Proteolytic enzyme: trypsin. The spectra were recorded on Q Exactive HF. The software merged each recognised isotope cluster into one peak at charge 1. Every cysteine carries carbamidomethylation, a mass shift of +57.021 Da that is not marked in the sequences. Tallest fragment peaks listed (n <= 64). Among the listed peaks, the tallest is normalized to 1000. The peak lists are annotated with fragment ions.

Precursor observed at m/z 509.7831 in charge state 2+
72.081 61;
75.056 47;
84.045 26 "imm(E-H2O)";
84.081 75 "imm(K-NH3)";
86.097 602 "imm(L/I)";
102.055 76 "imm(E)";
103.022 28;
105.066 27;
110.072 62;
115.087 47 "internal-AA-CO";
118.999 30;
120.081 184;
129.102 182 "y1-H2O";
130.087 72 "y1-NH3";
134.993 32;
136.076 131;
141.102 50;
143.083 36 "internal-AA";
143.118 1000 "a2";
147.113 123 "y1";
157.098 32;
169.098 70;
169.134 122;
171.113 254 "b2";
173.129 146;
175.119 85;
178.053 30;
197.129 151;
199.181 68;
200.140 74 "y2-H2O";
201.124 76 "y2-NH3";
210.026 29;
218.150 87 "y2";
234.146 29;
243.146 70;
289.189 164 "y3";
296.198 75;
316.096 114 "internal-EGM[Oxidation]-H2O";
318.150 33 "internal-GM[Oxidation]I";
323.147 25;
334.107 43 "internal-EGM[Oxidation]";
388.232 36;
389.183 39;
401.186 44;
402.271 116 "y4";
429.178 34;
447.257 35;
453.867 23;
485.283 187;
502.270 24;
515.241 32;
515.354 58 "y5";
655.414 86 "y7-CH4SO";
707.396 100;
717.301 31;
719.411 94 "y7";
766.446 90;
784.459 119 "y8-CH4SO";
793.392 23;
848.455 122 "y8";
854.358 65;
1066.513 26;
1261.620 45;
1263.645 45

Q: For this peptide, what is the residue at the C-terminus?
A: K = lysine.

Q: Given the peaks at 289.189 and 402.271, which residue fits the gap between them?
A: The separation is 113.082, consistent with leucine or isoleucine (L/I) at residue mass 113.084.

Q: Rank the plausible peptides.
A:
1) GIEGM[Oxidation]ILAAK | near certain

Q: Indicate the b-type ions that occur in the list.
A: b2.

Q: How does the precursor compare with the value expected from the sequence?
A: Taking 509.7837 as the calculated m/z, the error equals -1.2 ppm.

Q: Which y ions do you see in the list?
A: y1, y2, y3, y4, y5, y7 and y8.

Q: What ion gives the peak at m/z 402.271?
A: That's y4 at m/z 402.271, in other words the last 4 residues (LAAK), charge 1+.